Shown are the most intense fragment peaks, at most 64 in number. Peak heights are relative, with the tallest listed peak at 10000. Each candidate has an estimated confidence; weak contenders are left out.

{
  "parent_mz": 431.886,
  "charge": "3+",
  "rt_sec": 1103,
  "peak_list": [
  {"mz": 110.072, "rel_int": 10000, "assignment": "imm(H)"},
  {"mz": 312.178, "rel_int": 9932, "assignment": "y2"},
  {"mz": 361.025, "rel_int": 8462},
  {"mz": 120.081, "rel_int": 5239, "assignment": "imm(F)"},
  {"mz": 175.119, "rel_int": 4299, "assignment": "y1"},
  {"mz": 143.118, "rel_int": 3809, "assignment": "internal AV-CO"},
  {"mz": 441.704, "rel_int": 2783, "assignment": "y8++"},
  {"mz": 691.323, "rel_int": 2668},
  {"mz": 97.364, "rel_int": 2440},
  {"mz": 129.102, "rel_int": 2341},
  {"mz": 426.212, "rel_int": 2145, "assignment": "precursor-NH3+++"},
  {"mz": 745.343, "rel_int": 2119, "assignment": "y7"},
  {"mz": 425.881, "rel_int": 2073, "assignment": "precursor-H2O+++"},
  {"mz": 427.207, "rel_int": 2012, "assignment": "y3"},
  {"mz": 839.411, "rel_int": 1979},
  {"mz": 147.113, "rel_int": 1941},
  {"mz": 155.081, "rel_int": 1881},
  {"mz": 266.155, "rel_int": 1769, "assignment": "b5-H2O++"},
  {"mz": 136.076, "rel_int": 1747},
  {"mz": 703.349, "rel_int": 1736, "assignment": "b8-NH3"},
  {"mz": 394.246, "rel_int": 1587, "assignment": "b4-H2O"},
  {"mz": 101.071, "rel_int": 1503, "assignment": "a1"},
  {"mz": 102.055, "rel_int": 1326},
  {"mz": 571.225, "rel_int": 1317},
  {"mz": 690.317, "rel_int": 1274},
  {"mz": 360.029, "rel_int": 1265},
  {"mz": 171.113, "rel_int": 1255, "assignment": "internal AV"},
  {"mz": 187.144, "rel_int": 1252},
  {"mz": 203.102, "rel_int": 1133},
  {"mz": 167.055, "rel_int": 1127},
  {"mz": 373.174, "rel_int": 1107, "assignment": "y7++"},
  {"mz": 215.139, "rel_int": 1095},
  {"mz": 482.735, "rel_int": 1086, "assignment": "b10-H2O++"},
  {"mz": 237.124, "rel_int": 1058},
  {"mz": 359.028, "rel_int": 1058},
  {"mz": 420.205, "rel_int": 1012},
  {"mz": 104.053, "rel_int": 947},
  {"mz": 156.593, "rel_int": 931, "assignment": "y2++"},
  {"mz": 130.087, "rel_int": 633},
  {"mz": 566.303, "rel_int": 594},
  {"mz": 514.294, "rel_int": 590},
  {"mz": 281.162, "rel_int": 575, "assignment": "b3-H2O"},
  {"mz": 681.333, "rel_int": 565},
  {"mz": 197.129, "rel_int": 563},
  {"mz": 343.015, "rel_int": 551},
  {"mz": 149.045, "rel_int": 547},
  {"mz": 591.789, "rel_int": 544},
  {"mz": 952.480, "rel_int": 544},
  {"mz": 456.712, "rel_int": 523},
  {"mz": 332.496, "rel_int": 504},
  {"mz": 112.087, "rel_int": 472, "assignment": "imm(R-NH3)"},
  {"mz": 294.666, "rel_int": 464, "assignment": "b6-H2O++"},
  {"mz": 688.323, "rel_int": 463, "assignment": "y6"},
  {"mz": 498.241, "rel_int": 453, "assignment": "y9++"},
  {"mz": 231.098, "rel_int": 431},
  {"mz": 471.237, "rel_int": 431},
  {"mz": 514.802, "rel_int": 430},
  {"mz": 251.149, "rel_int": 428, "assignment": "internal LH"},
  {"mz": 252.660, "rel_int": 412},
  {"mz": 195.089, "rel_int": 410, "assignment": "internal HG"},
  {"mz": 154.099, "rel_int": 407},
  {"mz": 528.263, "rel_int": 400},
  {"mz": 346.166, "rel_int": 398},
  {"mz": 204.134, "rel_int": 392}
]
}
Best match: QAVLHGGGFN[+0.9840]HR
Confidence in the match: almost certain, 99%
Modified residues: deamidation on N10
Explained intensity: 56%
Bonds covered: 7 of 11
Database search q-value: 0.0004
Source protein: Probable nicotinate-nucleotide pyrophosphorylase [carboxylating] (Pden_4430, A1BAF0)
Position in protein: 150-161
Observed mass: 1292.636 Da
Residues the ladder does not order: Q1-V3, G7-F9

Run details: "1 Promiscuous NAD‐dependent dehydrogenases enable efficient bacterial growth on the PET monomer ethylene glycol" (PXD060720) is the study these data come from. The material is from Paracoccus denitrificans SD1. Experimental condition: material: cells. Proteins were digested with trypsin. MS2 spectra: HCD, acquired on Orbitrap Exploris 480.